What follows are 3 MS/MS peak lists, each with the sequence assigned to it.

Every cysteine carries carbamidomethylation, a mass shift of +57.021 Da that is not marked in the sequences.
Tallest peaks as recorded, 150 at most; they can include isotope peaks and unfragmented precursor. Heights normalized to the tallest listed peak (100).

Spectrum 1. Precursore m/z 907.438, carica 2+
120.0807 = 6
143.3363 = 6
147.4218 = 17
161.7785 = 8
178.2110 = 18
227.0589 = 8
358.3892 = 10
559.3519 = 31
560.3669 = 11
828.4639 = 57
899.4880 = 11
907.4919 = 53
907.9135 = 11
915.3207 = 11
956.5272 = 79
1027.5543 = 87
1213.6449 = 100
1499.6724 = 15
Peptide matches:
1. GACGPSAWAGAPGDVATLR (prob. 0.90)
Annotation:
- y5, 559.3519
- y8, 828.4639
- y9, 899.4880
- y10, 956.5272
- y11, 1027.5543
- y12, 1213.6449

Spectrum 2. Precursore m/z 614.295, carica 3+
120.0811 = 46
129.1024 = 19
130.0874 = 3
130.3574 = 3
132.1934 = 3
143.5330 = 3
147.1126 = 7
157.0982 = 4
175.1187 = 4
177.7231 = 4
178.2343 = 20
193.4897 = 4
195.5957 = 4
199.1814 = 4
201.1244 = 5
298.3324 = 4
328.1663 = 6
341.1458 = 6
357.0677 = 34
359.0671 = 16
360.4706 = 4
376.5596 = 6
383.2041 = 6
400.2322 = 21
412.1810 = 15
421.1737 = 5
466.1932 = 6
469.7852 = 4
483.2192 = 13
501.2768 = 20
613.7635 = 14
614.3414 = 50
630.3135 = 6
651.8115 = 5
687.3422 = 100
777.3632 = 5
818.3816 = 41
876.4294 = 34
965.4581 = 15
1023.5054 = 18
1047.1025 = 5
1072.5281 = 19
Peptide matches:
1. GDFTKPMVFMGETPQR (prob. 0.99)
Annotation:
- y1, 175.1187
- y3, 400.2322
- y4, 501.2768
- y5, 630.3135
- y6, 687.3422
- y7, 818.3816
- y8, 965.4581
- b4, 421.1737
- b7, 777.3632
- b8, 876.4294
- b9, 1023.5054
- y3-NH3, 383.2041
- imm(F), 120.0811

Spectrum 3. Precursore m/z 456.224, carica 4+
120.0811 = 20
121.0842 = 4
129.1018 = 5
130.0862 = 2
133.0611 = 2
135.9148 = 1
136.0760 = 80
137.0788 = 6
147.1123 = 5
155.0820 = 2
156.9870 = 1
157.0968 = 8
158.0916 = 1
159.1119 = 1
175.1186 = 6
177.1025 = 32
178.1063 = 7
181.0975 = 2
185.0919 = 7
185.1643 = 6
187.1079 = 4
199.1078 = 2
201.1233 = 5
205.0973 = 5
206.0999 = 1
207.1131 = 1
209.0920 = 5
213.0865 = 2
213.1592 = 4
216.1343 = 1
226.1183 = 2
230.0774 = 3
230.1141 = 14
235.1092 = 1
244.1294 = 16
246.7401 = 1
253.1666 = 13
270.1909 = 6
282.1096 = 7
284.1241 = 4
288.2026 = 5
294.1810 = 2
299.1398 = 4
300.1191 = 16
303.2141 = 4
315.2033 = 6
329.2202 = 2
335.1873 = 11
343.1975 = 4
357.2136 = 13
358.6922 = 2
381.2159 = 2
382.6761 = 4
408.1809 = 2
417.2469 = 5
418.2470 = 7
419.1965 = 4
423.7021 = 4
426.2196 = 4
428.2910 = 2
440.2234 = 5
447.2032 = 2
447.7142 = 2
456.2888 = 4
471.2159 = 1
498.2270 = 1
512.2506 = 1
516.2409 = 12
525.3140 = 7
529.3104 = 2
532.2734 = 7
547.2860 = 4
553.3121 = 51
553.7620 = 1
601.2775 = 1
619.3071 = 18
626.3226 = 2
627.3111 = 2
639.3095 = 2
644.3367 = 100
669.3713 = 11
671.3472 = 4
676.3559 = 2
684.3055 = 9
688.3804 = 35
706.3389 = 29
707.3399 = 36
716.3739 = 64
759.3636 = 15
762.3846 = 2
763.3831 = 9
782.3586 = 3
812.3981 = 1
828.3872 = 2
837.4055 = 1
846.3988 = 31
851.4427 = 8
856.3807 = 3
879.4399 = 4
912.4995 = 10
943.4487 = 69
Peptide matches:
1. IRPGEYYPSDPEDRK (prob. 0.99)
Annotation:
- y1, 147.1123
- y2, 303.2141
- y3, 418.2470
- y4, 547.2860
- y5, 644.3367
- y6, 759.3636
- y7, 846.3988
- y7²⁺, 423.7021
- y8, 943.4487
- y9²⁺, 553.7620
- b2, 270.1909
- b5, 553.3121
- b6, 716.3739
- b6²⁺, 358.6922
- b7, 879.4399
- b7²⁺, 440.2234
- b9²⁺, 532.2734
- y1-H2O, 129.1018
- y1-NH3, 130.0862
- y5-H2O, 626.3226
- y5-NH3, 627.3111
- y7-H2O, 828.3872
- b2-NH3, 253.1666
- b3-H2O²⁺, 175.1186
- a5, 525.3140
- a6, 688.3804
- a7, 851.4427
- internal PG, 155.0820
- internal PS-CO, 157.0968
- internal PS, 185.0919
- internal DP, 213.0865
- internal PSD-H2O, 282.1096
- internal PGE, 284.1241
- internal PSD, 300.1191
- imm(Y), 136.0760
- imm(Y) 13C, 137.0788

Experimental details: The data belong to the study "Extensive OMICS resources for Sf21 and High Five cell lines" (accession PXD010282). The study's record names Spodoptera frugiperda and Trichoplusia ni. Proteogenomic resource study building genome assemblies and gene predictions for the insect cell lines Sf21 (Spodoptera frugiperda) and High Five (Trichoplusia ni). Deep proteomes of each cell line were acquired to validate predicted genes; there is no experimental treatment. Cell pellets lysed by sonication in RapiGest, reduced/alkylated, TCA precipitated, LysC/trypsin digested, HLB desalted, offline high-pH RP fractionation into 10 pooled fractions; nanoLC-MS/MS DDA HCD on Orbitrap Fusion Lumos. Cleaved with trypsin. Fragments with a clear isotope pattern were recalculated as singly charged ions.